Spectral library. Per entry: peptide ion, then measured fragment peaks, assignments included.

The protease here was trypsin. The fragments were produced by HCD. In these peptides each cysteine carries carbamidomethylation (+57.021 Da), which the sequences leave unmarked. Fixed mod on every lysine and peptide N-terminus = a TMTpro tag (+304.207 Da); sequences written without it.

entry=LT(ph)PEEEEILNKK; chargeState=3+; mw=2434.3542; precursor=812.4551
| Product m/z | RelativeIntensity | annotation |
| ---: | ---: | ---: |
| 110.070 | 4 |  |
| 120.080 | 3 |  |
| 175.118 | 4 |  |
| 181.096 | 3 |  |
| 199.106 | 4 |  |
| 230.112 | 4 |  |
| 230.168 | 25 |  |
| 259.091 | 3 |  |
| 305.212 | 16 | whole tag |
| 323.223 | 8 |  |
| 388.285 | 11 |  |
| 390.301 | 8 | a1+ |
| 418.296 | 26 | b1+ |
| 451.317 | 39 | y1+ |
| 499.333 | 5 | y3++ |
| 501.332 | 73 | b2-H3PO4+ |
| 519.343 | 5 |  |
| 548.370 | 7 |  |
| 555.875 | 8 | y4++ |
| 599.309 | 3 | b2+ |
| 612.417 | 7 | y5++ |
| 614.226 | 3 | PEEEE internal |
| 619.486 | 4 |  |
| 647.481 | 6 |  |
| 691.872 | 3 |  |
| 764.455 | 3 |  |
| 774.127 | 8 |  |
| 779.794 | 12 | prec-H3PO4+++ |
| 780.129 | 100 |  |
| 785.800 | 5 |  |
| 786.133 | 50 |  |
| 805.981 | 4 | y8++ |
| 806.783 | 4 | prec-NH3+++ |
| 883.616 | 3 | y2+ |
| 910.516 | 3 | y10-NH3++ |
| 919.027 | 18 | y10++ |
| 919.528 | 41 |  |
| 944.533 | 5 |  |
| 960.547 | 3 | y11-H3PO4++ |
| 961.047 | 11 |  |
| 993.516 | 3 |  |
| 997.658 | 8 | y3+ |
| 1017.588 | 6 |  |
| 1055.110 | 5 |  |
| 1082.617 | 6 |  |
| 1089.121 | 7 |  |
| 1090.625 | 13 |  |
| 1091.128 | 29 |  |
| 1092.132 | 36 |  |
| 1099.632 | 3 |  |
| 1100.134 | 9 |  |
| 1101.137 | 10 |  |
| 1110.741 | 8 | y4+ |
| 1114.552 | 5 | b7-H3PO4+ |
| 1132.108 | 3 |  |
| 1139.611 | 3 |  |
| 1140.116 | 6 |  |
| 1188.629 | 3 |  |
| 1212.523 | 3 | b7+ |
| 1228.637 | 3 |  |
| 1387.725 | 3 |  |
| 1679.916 | 4 |  |
| 1680.925 | 5 |  |
| 1681.924 | 9 |  |
END
Estimated confidence: 0.99